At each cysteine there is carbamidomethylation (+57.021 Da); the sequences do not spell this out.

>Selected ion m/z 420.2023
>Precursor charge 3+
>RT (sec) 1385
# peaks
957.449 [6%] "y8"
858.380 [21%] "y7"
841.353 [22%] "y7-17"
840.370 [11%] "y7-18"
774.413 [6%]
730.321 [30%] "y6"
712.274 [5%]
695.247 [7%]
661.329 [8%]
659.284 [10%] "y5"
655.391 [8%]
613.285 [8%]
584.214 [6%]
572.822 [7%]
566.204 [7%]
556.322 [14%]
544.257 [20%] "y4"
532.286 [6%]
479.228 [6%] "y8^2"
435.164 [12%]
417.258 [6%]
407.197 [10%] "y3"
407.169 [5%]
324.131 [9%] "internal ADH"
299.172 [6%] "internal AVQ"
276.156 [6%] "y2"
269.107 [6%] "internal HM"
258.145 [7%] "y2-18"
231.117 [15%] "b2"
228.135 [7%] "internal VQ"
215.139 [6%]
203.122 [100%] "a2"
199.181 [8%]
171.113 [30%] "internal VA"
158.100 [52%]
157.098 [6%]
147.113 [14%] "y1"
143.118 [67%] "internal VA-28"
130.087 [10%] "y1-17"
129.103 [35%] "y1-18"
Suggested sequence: MVAVQADHMEK
Chance of being right: 99%
Modifications: none
Formula: C52H87N15O17S2
Calculated mass: 1257.5846 Da
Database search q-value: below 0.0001
Protein: Periplasmic protein (SMUL_0737, A0AA86AJU7)
Position in protein: 125-135
Species: Sulfurospirillum multivorans
Precursor neutral mass: 1257.585 Da
Order not fixed by the main ion series: M1-V2

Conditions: Species in the dataset: Sulfurospirillum multivorans and Sulfurospirillum cavolei NBRC 109482. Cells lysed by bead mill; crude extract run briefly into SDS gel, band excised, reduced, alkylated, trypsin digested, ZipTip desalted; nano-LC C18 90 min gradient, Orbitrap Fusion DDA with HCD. Sample conditions: material: cells; extract: crude extract, short SDS gel cleanup. Digestion of the proteins employed trypsin. Mass spectrometer: Orbitrap Fusion. Fragmentation method: HCD.